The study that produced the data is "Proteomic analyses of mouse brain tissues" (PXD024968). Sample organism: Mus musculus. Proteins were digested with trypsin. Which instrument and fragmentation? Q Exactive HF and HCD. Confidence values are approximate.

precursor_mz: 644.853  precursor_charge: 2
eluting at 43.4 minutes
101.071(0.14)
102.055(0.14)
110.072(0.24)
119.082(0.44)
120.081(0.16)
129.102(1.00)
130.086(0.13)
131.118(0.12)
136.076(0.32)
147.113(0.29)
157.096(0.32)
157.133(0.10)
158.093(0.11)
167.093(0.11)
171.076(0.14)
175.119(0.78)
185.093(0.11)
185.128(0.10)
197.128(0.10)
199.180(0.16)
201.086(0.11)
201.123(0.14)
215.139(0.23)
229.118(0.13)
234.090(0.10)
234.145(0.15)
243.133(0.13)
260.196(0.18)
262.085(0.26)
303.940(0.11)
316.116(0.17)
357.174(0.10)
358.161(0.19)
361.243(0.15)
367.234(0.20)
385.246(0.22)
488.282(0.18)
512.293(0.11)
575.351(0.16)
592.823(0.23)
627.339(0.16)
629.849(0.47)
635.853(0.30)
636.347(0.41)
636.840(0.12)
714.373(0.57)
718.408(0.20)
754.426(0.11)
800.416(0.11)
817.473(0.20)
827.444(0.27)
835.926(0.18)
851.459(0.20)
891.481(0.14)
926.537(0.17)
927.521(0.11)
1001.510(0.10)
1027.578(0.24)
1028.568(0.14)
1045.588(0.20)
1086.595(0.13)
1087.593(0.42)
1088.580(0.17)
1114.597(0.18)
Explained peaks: y1 at 175.12 | y5 at 575.35 | y7 at 851.46 | b2 at 185.09 | b7 at 827.44 | b9 at 1001.51 | b10 at 1114.60 | y1-NH3 at 158.09 | y9-H2O at 1086.60 | y9-NH3 at 1087.59 | y10-NH3++ at 592.82 | a2 at 157.10 | precursor-H2O++ at 635.85 | precursor-NH3++ at 636.35 | E immonium at 102.06 | F immonium at 120.08
Ranking:
#1 SPPRFELSSLR (99%)
Theoretical neutral mass: 1287.6935 Da; Share of listed intensity explained: 30%; Backbone bonds with an ion: 6 of 10; From protein: Titin (Ttn, A2ASS6); Observed mass: 1287.691 Da; Order not shown by the fragments: S1-P2, P3-R4, F5-E6